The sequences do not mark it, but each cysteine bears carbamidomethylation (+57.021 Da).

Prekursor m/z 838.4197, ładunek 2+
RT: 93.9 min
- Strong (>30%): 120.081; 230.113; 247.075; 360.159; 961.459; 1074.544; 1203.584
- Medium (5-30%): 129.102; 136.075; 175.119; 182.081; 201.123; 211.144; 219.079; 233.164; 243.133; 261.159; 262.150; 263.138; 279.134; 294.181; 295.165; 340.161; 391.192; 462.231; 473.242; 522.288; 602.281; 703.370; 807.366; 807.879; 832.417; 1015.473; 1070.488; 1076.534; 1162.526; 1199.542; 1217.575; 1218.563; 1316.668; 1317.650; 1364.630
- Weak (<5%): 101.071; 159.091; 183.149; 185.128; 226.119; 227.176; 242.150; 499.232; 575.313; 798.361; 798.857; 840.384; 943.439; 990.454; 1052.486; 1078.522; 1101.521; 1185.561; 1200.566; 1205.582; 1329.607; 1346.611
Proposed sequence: DMLLELEEQLAESR
Reliability: very high
Calculated mass: 1674.8135 Da; Explained intensity: 38%; Bond coverage: 12 of 13; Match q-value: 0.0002; Species: Homo sapiens; Measured neutral mass: 1674.825 Da; Order not fixed by the main ion series: D1-M2
Explained peaks: 175.119 = y1, 262.150 = y2, 391.192 = y3, 462.231 = y4, 575.313 = y5, 703.370 = y6, 832.417 = y7, 961.459 = y8, 1074.544 = y9, 1203.584 = y10, 1316.668 = y11, 247.075 = b2, 360.159 = b3, 473.242 = b4, 602.281 = b5, 1101.521 = b9, 943.439 = y8-H2O, 1185.561 = y10-H2O, 219.079 = a2, 101.071 = Imm-Q

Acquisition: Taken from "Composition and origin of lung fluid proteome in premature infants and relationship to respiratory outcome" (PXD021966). The sample is from Homo sapiens. Recorded for this sample: material: tracheal aspirate; clinical group: intubated premature infant with lung injury. The proteins underwent trypsin digestion. Instrument: Q Exactive (fragmentation by HCD).